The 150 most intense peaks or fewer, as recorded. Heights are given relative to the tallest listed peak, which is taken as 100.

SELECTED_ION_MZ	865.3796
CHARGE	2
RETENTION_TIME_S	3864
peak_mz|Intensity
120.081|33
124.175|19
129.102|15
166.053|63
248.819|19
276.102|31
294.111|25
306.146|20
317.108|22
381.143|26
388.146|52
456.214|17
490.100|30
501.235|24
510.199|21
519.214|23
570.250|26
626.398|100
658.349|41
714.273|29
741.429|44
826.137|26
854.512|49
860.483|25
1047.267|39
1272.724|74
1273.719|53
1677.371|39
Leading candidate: SDNAIMSLQGNAFSQM(+15.99)
P(correct): 90%
Alternatives: nothing close
Molecular formula: C70H112N20O27S2 | Calculated monoisotopic mass: 1728.7447 Da | Share of listed intensity explained: 32% | Backbone bonds with an ion: 6 of 15 | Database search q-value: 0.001 | Source protein: Leucine-rich repeats and immunoglobulin-like domains protein 3 (LRIG3, Q6UXM1) | Location: 418-433 | Species: Homo sapiens
Ion assignments: imm. F at 120.081, y1 at 166.053, y2-H2O at 276.102, y2 at 294.111, internal-AFS at 306.146, b3 at 317.108, y3 at 381.143, b4 at 388.146, b5 at 501.235, y4-H2O at 510.199

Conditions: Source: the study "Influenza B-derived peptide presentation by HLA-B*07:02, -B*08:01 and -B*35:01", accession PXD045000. The sample comes from Homo sapiens. Sample details: strain: C1R.B*07:02; material: B-lymphoblastoid cells; genotype: transfected with HLA-B*07:02; treatment: uninfected; extract: HLA class I peptides immunopurified with W6/32 antibody; fraction: pool 5. Digestion enzyme: none used. What were the spectra measured on? Q Exactive.